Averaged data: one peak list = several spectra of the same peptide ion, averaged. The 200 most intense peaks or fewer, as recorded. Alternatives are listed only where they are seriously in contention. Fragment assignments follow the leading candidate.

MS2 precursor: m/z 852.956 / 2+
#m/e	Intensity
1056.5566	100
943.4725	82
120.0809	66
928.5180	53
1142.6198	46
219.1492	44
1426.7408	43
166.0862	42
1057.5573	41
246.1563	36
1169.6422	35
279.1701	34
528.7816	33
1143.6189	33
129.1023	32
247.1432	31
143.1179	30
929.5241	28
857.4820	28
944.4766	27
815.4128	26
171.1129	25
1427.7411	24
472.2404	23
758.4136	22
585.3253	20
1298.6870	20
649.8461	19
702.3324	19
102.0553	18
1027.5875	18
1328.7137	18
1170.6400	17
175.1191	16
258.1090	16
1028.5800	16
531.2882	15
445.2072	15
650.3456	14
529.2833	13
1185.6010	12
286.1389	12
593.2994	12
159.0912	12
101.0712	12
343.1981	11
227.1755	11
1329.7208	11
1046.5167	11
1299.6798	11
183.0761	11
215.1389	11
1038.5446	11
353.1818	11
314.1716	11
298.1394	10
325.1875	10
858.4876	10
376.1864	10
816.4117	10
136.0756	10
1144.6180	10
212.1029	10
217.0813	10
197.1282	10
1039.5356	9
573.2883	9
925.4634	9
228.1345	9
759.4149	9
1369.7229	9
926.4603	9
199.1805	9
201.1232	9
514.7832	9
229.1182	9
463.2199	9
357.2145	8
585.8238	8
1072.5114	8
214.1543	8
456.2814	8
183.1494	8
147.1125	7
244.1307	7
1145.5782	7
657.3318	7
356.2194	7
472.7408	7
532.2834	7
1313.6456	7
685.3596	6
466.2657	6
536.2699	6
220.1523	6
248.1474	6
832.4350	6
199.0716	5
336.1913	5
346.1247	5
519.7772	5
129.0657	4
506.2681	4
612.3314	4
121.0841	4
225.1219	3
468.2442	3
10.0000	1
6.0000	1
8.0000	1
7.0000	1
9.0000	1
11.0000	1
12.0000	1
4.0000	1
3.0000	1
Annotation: b9 (1056.56) | b8 (943.47) | imm(F) (120.08) | b13 (1426.74) | y1 (166.09) | b9 isotope (1057.56) | b10 (1169.64) | y2 (279.17) | b9++ (528.78) | int(GL-CO) (143.12) | b8 isotope (944.48) | b7 (815.41) | int(GL) (171.11) | b13 isotope (1427.74) | b8++ (472.24) | b10++ (585.33) | b11 (1298.69) | b11++ (649.85) | b6 (702.33) | imm(E) (102.06) | b10 isotope (1170.64) | int(EAG) (258.11) | b11++ isotope (650.35) | b9++ isotope (529.28) | imm(Q) (101.07) | int(IL) (227.18) | b11 isotope (1299.68) | b9-H2O (1038.54) | int(LEA) (314.17) | b7 isotope (816.41) | int(SE) (217.08) | b9-H2O isotope (1039.54) | b5 (573.29) | b8-H2O (925.46) | b12 (1369.72) | b8-H2O isotope (926.46) | int(IL-CO) (199.18) | int(LS) (201.12) | int(DL) (229.12) | b3 (357.21) | b10++ isotope (585.82) | b2 (244.13) | int(ILE) (356.22) | b8++ isotope (472.74) | b12++ (685.36) | y5 (536.27) | int(SE-H2O) (199.07) | y3 (336.19) | int(SEE) (346.12) | b9-H2O++ (519.78) | int(AG) (129.07) | imm(F) isotope (121.08)
Proposed peptides: {"KDLSEELQILEAGLF": "99%"}
PTMs: none; Molecular formula: C77H125N17O26; Calculated monoisotopic mass: 1703.8982 Da; Matched intensity: 56%; Bond coverage: 12 of 14; Protein: DNA-directed RNA polymerase subunit beta (rpoB, P0A8V2); Residues: 958-972; Species: Escherichia coli; Residues the ladder does not order: K1-D2, S4-E5

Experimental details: Species sampled: Escherichia coli. Ions fragmented via HCD.